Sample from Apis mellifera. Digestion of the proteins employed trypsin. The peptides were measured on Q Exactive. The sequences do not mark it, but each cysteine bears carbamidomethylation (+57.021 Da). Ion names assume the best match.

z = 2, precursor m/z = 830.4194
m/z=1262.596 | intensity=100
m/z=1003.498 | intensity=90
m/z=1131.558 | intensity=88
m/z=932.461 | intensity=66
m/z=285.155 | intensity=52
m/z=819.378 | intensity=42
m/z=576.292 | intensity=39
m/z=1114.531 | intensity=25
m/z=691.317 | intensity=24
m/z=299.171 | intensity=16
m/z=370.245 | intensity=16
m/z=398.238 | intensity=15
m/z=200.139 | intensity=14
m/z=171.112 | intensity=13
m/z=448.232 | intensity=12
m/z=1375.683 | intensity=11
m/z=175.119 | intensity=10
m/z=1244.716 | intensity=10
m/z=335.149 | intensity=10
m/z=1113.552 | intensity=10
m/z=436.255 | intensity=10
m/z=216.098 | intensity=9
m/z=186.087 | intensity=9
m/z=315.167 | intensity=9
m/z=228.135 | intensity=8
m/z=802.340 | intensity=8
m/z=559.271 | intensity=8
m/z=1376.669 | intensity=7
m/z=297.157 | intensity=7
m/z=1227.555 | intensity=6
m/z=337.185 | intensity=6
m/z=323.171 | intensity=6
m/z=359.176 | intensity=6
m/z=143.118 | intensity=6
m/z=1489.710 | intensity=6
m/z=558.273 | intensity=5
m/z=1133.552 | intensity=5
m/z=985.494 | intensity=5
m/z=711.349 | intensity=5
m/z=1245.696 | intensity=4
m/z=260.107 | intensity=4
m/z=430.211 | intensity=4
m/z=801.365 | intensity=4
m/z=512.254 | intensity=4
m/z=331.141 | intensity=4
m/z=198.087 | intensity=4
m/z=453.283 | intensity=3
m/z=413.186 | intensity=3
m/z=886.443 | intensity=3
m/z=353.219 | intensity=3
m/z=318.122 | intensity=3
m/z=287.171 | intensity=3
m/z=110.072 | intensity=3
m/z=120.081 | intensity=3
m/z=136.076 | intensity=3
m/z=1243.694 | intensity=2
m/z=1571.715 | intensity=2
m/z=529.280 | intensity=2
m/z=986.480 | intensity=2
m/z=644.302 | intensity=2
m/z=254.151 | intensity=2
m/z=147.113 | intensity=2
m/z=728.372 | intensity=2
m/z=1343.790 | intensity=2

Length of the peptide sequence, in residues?
The peptide has 14 residues.

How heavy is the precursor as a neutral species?
Neutral mass: 1658.824 Da; formula: (m/z − 1.00728) × 2.

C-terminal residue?
R, that is, arginine.

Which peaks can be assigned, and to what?
y_10 = 1262.596 | y_8 = 1003.498 | y_9 = 1131.558 | y_7 = 932.461 | b_3 = 285.155 | y_6 = 819.378 | y_4 = 576.292 | y_9-NH3 = 1114.531 | y_5 = 691.317 | int ANL = 299.171 | a_4 = 370.245 | b_4 = 398.238 | int NL-CO = 200.139 | b_2 = 171.112 | y_3 = 448.232 | y_11 = 1375.683 | y_1 = 175.119 | y_2 = 335.149 | y_9-H2O = 1113.552 | int AN = 186.087 | int NL = 228.135 | y_4-NH3 = 559.271 | int NLM = 359.176 | a_2 = 143.118 | y_12 = 1489.710 | y_8-H2O = 985.494 | b_7-NH3 = 711.349 | int MQ = 260.107 | int ANLM = 430.211 | y_6-H2O = 801.365 | b_5-NH3 = 512.254 | int MQA = 331.141 | y_2-NH3 = 318.122 | b_5 = 529.280 | y_8-NH3 = 986.480 | b_7 = 728.372

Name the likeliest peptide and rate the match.
VANLMQALQDQLCR
Confidence in the match: 99%
Not ruled out: none in contention

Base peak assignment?
That's y_10 at m/z 1262.596, in other words the last 10 residues (MQALQDQLCR), charge 1+.

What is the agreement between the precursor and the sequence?
Taking 830.4189 as the calculated m/z, the error equals +0.6 ppm.

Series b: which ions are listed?
b2, b3, b4, b5 and b7.

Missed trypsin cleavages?
None present.